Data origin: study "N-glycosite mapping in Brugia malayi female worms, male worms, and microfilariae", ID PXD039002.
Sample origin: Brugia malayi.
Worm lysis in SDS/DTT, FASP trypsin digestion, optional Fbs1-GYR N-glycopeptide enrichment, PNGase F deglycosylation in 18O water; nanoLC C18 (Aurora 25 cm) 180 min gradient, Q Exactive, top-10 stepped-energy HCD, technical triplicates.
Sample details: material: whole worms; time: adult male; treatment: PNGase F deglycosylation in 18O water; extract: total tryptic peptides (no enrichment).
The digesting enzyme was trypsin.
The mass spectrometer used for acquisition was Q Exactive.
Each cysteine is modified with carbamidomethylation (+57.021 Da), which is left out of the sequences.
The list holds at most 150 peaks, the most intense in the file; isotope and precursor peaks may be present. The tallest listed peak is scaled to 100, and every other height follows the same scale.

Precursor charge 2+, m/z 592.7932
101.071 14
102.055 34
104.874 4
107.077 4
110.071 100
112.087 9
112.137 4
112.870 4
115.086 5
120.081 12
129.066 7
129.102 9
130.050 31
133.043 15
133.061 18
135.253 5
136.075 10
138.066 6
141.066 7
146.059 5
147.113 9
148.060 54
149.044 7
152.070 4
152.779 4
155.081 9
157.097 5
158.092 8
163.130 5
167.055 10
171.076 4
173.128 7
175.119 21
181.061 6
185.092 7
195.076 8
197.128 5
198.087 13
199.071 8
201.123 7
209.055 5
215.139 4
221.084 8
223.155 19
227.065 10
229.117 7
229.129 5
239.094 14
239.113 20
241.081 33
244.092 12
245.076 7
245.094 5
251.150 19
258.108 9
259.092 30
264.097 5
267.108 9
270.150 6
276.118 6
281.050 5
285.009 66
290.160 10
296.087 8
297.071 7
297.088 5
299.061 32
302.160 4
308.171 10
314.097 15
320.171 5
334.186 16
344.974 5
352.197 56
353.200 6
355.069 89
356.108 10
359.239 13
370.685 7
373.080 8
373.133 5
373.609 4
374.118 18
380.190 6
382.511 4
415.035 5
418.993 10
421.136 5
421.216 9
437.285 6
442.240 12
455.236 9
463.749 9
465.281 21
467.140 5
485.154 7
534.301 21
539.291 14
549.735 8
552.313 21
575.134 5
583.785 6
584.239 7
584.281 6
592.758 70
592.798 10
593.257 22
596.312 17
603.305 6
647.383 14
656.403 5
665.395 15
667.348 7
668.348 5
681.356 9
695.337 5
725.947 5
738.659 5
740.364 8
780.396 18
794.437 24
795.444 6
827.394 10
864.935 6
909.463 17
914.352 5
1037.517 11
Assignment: ITHLSLEDQE (near certain)
Chemical formula: C50H81N13O20
Calculated mass: 1183.5721 Da
Explained intensity: 35%
Backbone bonds with an ion: 8 of 9
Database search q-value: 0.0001
Organism: Brugia malayi
Measured neutral mass: 1183.572 Da
Peaks accounted for: 110.071 [imm. H]; 352.197 [b3]; 148.060 [y1]; 102.055 [imm. E]; 130.050 [y1-H2O]; 259.092 [y2-NH3]; 794.437 [b7]; 465.281 [b4]; 552.313 [b5]; 534.301 [b5-H2O]; 374.118 [y3-NH3]; 909.463 [b8]; 334.186 [b3-H2O]; 665.395 [b6]; 647.383 [b6-H2O]; 101.071 [imm. Q]; 1037.517 [b9]; 258.108 [y2-H2O]; 455.236 [b8^2+]; 276.118 [y2]; 584.281 [precursor-NH3^2+]; 437.285 [a4]; 795.444 [b7 M+1]; 583.785 [precursor-H2O^2+]; 353.200 [b3 M+1]; 197.128 [b2-H2O]; 373.133 [y3-H2O]; 215.139 [b2]